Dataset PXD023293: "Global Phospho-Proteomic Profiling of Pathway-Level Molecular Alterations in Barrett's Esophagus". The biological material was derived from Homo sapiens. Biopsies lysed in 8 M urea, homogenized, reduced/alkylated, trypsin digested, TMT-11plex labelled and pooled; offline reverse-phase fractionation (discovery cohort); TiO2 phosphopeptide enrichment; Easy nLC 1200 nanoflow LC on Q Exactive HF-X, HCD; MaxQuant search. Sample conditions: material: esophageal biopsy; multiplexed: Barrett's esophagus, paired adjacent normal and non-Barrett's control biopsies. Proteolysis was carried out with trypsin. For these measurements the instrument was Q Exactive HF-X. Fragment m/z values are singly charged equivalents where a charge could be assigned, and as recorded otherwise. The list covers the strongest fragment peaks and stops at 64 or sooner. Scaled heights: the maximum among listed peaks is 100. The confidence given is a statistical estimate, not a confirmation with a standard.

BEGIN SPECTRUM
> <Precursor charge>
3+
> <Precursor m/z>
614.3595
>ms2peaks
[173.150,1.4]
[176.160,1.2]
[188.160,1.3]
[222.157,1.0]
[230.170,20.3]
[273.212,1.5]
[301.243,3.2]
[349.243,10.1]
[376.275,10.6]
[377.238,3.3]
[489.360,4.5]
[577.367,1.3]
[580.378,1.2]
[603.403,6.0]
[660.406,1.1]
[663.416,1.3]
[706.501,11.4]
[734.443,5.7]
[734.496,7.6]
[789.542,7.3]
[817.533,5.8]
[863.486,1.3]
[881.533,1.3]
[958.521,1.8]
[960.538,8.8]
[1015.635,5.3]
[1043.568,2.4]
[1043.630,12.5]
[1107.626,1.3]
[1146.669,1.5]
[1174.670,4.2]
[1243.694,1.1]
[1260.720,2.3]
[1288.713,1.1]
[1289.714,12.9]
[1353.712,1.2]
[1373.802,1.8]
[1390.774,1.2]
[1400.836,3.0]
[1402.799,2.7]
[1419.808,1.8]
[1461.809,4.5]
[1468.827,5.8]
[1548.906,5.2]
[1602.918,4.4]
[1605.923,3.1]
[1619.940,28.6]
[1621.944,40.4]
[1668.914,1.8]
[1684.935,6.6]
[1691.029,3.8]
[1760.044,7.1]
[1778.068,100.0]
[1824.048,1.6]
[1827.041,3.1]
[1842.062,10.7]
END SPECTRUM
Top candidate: (tmt)-FK(tmt)M(ox)PEMNIK(tmt) (99%)
Theoretical neutral mass: 1840.0559 Da; Precursor mass error: +0.4 ppm; Explained intensity: 29%; Backbone bonds with an ion: 8 of 8; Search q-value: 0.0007; Protein: Neuroblast differentiation-associated protein AHNAK (AHNAK, Q09666); Species: Homo sapiens; Precursor neutral mass: 1840.057 Da; Stretches of unproven order: none
Assigned peaks:
230.170	intact tag
349.243	a1
376.275	y1
377.238	b1
489.360	y2
603.403	y3
706.501	a2
734.443	y4
734.496	b2
817.533	b3-CH4SO
863.486	y5
881.533	b3
960.538	y6
1043.630	b5-CH4SO
1107.626	b5
1174.670	b6-CH4SO
1288.713	b7-CH4SO
1400.836	y8-CH4SO